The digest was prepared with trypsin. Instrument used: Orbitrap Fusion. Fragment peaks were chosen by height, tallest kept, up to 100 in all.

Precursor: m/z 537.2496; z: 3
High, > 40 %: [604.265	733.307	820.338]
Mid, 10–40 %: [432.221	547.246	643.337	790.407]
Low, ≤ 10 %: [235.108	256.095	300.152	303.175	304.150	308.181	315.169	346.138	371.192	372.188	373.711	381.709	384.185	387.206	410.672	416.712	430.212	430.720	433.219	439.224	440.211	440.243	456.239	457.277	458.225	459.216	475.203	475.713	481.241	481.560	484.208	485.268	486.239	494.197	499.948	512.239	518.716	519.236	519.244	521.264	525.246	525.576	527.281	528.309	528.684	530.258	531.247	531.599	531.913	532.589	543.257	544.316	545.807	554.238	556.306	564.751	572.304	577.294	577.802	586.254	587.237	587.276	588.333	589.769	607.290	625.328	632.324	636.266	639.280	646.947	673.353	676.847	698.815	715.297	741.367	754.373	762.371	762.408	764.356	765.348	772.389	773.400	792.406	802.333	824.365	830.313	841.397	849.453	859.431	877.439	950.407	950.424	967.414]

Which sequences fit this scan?
GKEGIASFSEGDEQR
Est. probability: 0.99

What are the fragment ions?
mz,ion
303.175,y2
432.221,y3
547.246,y4
604.265,y5
733.307,y6
820.338,y7
410.672,y7^2
967.414,y8
484.208,y8^2
315.169,b3
372.188,b4
485.268,b5
556.306,b6
643.337,b7
790.407,b8
877.439,b9
439.224,b9^2
589.769,b12^2
586.254,y5-H2O
587.237,y5-NH3
715.297,y6-H2O
802.333,y7-H2O
475.203,y8-H2O^2
518.716,y9-H2O^2
554.238,y10-H2O^2
639.280,y12-H2O^2
625.328,b7-H2O
772.389,b8-H2O
859.431,b9-H2O
430.212,b9-H2O^2
457.277,a5
528.309,a6
762.408,a8
531.247,parent-H2O^3
235.108,int SF
300.152,int EGI
371.192,int EGIA